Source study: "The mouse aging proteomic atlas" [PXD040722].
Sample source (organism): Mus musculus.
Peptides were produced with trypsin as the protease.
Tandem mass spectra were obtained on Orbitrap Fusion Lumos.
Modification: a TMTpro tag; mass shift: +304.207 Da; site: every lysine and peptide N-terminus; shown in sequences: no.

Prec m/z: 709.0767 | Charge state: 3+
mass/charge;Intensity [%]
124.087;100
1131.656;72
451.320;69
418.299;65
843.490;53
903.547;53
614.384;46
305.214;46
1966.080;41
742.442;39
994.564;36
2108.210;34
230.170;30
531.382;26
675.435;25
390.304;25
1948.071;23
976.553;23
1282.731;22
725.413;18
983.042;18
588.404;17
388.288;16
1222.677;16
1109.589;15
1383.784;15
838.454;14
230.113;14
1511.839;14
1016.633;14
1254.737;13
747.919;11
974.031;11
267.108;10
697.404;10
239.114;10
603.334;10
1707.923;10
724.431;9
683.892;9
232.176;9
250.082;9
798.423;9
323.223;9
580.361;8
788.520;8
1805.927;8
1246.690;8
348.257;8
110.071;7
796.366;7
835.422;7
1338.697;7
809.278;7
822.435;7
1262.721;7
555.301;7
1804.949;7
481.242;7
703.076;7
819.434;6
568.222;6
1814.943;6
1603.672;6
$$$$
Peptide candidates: no peptide assigned
Observed mass: 2124.208 Da